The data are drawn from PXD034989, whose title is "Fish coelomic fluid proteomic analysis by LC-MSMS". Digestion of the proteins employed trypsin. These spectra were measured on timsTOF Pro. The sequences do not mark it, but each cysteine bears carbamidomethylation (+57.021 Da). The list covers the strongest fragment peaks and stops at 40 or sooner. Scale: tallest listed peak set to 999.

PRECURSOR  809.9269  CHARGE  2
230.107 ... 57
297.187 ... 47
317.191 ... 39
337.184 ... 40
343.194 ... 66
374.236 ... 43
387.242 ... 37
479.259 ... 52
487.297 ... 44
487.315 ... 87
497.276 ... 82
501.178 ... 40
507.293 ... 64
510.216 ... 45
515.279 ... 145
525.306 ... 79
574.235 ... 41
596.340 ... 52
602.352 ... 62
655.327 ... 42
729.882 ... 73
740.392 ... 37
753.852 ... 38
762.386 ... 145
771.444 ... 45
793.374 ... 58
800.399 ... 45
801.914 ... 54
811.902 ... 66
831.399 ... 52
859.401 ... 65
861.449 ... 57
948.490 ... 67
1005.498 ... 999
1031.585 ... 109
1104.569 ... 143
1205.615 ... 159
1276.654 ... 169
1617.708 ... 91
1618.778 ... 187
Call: AASIATVGSVCDLNLK
Reliability: 99%
Mods: only the fixed ones; Chemical formula: C68H119N19O24S; Error: -0.2 ppm; Intensity explained: 62%; Bond coverage: 10 of 15; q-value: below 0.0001
Fragment assignments: 374.236 -> y3, 487.315 -> y4, 602.352 -> y5, 762.386 -> y6, 861.449 -> y7, 948.490 -> y8, 1005.498 -> y9, 1104.569 -> y10, 1205.615 -> y11, 1276.654 -> y12, 343.194 -> b4, 515.279 -> b6, 729.882 -> y14-H2O^2, 497.276 -> b6-H2O, 596.340 -> b7-H2O, 740.392 -> b9-H2O